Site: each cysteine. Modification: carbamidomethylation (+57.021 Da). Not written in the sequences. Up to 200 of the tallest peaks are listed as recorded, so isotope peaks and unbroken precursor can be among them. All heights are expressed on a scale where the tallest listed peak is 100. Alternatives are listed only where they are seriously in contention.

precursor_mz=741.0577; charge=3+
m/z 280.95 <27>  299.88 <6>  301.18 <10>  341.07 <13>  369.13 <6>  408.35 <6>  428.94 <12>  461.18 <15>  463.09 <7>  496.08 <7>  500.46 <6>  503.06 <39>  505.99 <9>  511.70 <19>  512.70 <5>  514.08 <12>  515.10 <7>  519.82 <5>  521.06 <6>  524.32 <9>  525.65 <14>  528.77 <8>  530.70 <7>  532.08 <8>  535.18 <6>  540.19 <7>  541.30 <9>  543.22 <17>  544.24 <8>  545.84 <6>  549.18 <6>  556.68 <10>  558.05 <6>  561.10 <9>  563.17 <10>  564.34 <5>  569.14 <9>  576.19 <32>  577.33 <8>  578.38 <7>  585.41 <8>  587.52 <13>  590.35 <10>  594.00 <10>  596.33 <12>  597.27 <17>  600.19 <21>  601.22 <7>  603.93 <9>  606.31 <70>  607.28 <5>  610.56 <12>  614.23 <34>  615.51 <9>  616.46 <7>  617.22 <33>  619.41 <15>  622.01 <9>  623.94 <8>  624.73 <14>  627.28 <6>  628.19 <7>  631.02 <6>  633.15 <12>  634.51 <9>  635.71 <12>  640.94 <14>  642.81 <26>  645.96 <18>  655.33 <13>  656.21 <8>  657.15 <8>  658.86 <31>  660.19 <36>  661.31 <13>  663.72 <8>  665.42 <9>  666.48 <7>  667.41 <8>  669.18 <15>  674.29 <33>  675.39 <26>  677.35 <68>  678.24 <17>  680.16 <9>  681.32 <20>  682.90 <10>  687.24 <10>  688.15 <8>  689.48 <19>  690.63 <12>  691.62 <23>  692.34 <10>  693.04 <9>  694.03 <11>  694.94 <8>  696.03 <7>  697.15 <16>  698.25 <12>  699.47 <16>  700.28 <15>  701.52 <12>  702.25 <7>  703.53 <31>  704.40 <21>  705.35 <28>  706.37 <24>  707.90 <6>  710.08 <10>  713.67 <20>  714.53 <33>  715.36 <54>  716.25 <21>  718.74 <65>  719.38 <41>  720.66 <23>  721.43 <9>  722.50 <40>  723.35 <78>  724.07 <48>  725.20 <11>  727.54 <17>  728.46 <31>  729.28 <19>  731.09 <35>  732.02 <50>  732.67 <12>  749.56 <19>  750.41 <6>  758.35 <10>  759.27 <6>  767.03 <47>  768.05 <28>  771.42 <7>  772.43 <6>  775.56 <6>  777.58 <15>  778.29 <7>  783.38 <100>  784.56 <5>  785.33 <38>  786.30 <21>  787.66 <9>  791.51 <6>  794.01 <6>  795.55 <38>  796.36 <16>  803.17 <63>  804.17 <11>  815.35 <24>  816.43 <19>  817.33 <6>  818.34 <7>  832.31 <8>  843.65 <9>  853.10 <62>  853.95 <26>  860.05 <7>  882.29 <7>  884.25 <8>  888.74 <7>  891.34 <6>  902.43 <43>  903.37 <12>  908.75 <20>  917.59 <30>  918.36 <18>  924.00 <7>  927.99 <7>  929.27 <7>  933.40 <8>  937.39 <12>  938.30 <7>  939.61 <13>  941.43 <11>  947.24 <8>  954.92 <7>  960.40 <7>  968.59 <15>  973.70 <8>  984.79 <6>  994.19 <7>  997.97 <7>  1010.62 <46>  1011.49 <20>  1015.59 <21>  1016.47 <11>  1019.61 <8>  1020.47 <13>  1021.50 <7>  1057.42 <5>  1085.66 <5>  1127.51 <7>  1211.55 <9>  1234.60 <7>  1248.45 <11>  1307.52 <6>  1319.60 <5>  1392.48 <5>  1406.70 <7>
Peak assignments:
m/z 815.35: y7
m/z 902.43: y8 +S
m/z 1015.59: y9 +L
m/z 558.05: y10 2+ +V
m/z 1211.55: y11 +P
m/z 606.31: y11 2+
m/z 719.38: y13 2+ +PQ
m/z 803.17: y15 2+ +PA
m/z 924.00: y17 2+ +NQ
m/z 617.22: b5
m/z 714.53: b6 +P
m/z 785.33: b7 +A
m/z 1010.62: b9 +PQ
m/z 603.93: b11 2+ +PV
m/z 1319.60: b12 +L
m/z 660.19: b12 2+
m/z 1406.70: b13 +S
m/z 786.30: b7 iso1
m/z 903.37: y8 iso1
m/z 1011.49: b9 iso1
m/z 1016.47: y9 iso1
Candidates, best first: {"FVQNQPAPQPVLSPEATELR": "fairly confident"}
Calculated monoisotopic mass: 2220.1539 Da | Error: -1.2 ppm | Share of listed intensity explained: 17% | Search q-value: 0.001 | Observed mass: 2220.151 Da | Residues the ladder does not order: F1-Q3, N4-Q5, P8-Q9, P14-R20

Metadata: The proteins underwent trypsin digestion. The method of fragmentation was CID. Expect fragment mass errors of up to 0.5 m/z.